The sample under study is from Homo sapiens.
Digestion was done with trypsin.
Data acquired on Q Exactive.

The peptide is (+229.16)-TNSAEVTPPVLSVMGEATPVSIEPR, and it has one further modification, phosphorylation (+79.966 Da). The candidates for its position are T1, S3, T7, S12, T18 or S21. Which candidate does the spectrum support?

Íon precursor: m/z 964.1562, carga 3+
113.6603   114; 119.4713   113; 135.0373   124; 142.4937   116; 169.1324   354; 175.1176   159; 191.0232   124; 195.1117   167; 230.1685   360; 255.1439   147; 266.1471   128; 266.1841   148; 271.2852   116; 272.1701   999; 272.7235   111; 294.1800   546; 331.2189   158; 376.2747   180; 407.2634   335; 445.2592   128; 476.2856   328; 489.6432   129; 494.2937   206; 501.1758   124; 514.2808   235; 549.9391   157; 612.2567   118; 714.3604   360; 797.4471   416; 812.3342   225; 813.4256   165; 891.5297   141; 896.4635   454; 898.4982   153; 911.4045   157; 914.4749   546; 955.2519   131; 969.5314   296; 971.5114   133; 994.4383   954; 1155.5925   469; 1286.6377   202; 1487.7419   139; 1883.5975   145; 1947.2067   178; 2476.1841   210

b1 at 331.2189 and b2 at 445.2592: consistent with S3, not with T1. b3 at 612.2567, b5 at 812.3342 and b6 at 911.4045: consistent with S3, not with T7. The site that agrees with b3 at 612.2567, b5 at 812.3342 and b6 at 911.4045 is S3 and not S12. (+229.16)-TNS(+79.97)AEVTPPVLSVMGEATPVSIEPR, with S3 as the site.

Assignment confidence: 99%
Peak labels:
y1	175.1176
int PP	195.1117
whole tag	230.1685
y2-17	255.1439
y2	272.1701
int PPV	294.1800
b1	331.2189
int PPVL	407.2634
b2	445.2592
int PPVLS	494.2937
b3-98	514.2808
b3	612.2567
b5-98	714.3604
y7	797.4471
b5	812.3342
b6-98	813.4256
y8	898.4982
b6	911.4045
b7-98	914.4749
y9	969.5314
b7-18	994.4383
y11	1155.5925
y12	1286.6377